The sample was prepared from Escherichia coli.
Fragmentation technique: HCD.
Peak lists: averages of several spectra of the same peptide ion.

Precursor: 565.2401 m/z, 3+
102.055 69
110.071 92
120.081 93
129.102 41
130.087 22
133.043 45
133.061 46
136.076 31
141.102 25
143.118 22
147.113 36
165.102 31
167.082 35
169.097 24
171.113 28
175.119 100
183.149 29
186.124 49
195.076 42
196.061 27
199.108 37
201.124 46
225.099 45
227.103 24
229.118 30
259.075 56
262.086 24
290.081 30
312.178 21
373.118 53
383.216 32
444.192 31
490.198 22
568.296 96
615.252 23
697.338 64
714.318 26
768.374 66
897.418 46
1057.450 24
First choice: EM[+15.9949]NVFC[+57.0215]EAEGQAHR (99%)
Elemental formula: C68H104N22O25S2 | Calculated monoisotopic mass: 1692.6984 Da | Matched intensity: 55% | Bond coverage: 9 of 13 | Protein match: Glutamate synthase [NADPH] large chain (gltB, P09831) | Residues: 536-549 | Order not fixed by the main ion series: E1-V4, G10-Q11
Annotation:
a1 102.055
imm. H 110.071
imm. F 120.081
imm. C(cam) 133.043
y1 175.119
b2-H2O 259.075
internal M[+15.9949]N 262.086
internal C[+57.0215]E 290.081
y2 312.178
b3-H2O 373.118
y3 383.216
b4 490.198
y5 568.296
y6 697.338
y7 768.374
y8 897.418
y9 1057.450